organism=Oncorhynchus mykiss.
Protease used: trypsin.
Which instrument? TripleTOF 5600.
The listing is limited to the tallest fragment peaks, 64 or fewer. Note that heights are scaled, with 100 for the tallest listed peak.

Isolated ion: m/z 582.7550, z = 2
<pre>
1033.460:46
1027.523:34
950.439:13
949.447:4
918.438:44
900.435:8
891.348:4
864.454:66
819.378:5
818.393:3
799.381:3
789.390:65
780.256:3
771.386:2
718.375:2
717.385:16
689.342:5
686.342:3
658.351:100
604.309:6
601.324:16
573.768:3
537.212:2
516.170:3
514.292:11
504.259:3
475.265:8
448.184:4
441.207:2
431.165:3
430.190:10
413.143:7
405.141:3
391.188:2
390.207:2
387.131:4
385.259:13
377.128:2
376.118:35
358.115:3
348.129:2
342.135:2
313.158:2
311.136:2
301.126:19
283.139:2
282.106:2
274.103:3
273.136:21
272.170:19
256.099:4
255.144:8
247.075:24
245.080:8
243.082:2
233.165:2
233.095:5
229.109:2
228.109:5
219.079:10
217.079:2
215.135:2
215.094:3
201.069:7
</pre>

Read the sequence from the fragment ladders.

The precursor sits at m/z 582.7550 with charge 2+, so the neutral mass is 1163.495 Da.

y ladder as read from the C-terminus, with water plus a proton (19.018) as the base:
y2 272.170: +253.152 = maybe P + R; order not shown
y3 385.259: +113.089 = L/I
y4 514.292: +129.033 = E
y5 601.324: +87.032 = S
y6 658.351: +57.027 = G
y7 789.390: +131.039 = M
y8 918.438: +129.048 = E
y9 1033.460: +115.022 = D
Difference between MH+ and the last y ion: 131.04 = M

b series from the N-terminal end, starting value H+ (1.007):
b2 247.075: +246.068 = maybe D + M; order not shown
b3 376.118: +129.043 = E
b? 780.256: +404.138 = an unassigned stretch
Interval from the last b ion to the full peptide (MH+ less H2O): 366.24 = an unassigned stretch

These singly charged ions give only part of the sequence: MDEMGSEL[253.152 Da]. I and L are not distinguished.

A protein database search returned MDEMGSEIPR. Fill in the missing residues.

- PR: calculated 253.154, observed 253.152
Calculated mass 1163.495 Da; observed 1163.495 Da.

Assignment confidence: 99%
Interpreted peaks:
m/z 219.08: a2
m/z 247.08: b2
m/z 255.14: y2-NH3
m/z 272.17: y2
m/z 274.10: int. GSE
m/z 348.13: a3
m/z 376.12: b3
m/z 385.26: y3
m/z 405.14: int. EMGS
m/z 514.29: y4
m/z 601.32: y5
m/z 658.35: y6
m/z 771.39: y7-H2O
m/z 780.26: b7
m/z 789.39: y7
m/z 900.44: y8-H2O
m/z 918.44: y8
m/z 1033.46: y9